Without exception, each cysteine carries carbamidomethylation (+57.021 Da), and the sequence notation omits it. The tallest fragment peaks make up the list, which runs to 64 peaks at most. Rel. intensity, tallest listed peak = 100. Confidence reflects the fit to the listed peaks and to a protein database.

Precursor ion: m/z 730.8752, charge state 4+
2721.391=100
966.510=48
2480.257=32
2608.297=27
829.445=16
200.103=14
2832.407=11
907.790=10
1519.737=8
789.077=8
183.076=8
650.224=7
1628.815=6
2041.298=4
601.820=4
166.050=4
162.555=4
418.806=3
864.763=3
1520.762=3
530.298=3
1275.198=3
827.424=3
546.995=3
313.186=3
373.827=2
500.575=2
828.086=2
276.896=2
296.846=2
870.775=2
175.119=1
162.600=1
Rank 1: AQLQDLNDRFAGFIEHVHGLELQNR (confidence 90%)
PTMs: none; Formula: C128H198N40O39; Calculated monoisotopic mass: 2919.4740 Da; Explained intensity: 83%; Bond coverage: 9 of 24; Neutral mass: 2919.472 Da
Peak assignments: {"y1": 175.12, "b2-NH3": 183.08, "b2": 200.10, "b3": 313.19, "y4": 530.30, "y10^2": 601.82, "y20^3": 789.08, "y21^3": 827.42, "y7": 829.45, "y23^3": 907.79, "y8": 966.51, "y21": 2480.26, "y22": 2608.30, "y23": 2721.39, "y24-NH3": 2832.41}

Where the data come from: Sampled organism(s): Carassius carassius. Conditions of this sample: material: brain; extract: phosphopeptides (TiO2 enrichment). Protein cleavage by trypsin. Measured on Q Exactive.